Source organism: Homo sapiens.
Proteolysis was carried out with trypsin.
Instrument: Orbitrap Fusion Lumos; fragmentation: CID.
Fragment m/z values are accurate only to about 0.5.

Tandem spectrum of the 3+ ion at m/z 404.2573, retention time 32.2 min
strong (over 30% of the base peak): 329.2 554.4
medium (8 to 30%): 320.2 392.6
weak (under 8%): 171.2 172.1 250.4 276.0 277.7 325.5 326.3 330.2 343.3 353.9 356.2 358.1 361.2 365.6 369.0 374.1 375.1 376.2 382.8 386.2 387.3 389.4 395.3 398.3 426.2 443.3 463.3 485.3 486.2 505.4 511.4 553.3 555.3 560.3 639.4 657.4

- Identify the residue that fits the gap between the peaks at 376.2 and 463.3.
  The distance between the peaks is 87.1, which fits the residue mass of serine (S), 87.0.

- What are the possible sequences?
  {"(+229.16)-PVQPPSK(+229.16)": "high"}

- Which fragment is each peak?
  320.2: y(4)-H2O²⁺
326.3: b(4)²⁺
329.2: y(4)²⁺
376.2: y(1)
426.2: b(2)
463.3: y(2)
554.4: b(3)
555.3: b(3) iso1
560.3: y(3)
657.4: y(4)

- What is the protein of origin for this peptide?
  Breast cancer metastasis-suppressor 1 (BRMS1, Q9HCU9), residues 2 to 8.

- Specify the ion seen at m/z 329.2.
  For m/z 329.2, the assignment is y(4)²⁺: the last 4 residues (PPSK), charge 2+.

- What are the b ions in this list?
  b2, b3 and b4.